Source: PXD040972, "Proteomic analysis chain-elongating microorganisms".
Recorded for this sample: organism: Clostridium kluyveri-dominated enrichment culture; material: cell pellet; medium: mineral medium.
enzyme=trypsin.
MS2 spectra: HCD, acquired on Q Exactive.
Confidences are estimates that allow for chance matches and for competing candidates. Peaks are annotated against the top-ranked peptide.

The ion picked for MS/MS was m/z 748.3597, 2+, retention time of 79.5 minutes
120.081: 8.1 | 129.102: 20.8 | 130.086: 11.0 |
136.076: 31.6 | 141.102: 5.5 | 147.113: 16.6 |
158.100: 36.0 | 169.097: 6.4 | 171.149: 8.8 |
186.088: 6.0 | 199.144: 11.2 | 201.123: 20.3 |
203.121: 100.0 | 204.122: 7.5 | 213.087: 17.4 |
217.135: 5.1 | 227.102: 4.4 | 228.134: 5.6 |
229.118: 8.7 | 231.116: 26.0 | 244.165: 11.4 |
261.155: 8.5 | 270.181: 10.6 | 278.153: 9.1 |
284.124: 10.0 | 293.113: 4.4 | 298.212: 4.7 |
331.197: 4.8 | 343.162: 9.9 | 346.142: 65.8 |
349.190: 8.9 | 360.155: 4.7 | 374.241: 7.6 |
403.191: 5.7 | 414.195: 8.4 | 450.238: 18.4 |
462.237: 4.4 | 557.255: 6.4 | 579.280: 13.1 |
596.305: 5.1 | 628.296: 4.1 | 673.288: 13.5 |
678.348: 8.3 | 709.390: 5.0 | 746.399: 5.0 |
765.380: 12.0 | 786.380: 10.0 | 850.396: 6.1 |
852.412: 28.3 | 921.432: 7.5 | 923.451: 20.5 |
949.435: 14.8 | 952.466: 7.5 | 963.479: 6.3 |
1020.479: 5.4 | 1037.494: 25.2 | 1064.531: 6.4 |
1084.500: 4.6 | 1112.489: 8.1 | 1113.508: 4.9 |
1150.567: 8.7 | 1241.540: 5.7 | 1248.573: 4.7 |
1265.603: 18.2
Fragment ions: 147.113: y1+, 278.153: y2+, 349.190: y3+, 450.238: y4+, 579.280: y5+, 678.348: y6+, 765.380: y7+, 852.412: y8+, 923.451: y9+, 1037.494: y10+, 1150.567: y11+, 1265.603: y12+, 231.116: b2+, 346.142: b3+, 129.102: y1-H2O+, 130.086: y1-NH3+, 1248.573: y12-NH3+, 203.121: a2+, 186.088: internal NA, 201.123: internal DL-CO, 228.134: internal LN, 229.118: internal DL, 343.162: internal DLN, 414.195: internal DLNA, 204.122: a2+ iso1
Match: MVDLNASSVETAMK [99%]
Modified residues: none; Calculated monoisotopic mass: 1494.7058 Da; Mass error: -0.6 ppm; Intensity explained: 59%; Bonds covered: 12 of 13; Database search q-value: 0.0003; Neutral mass: 1494.705 Da; Order taken from the database: M1-V2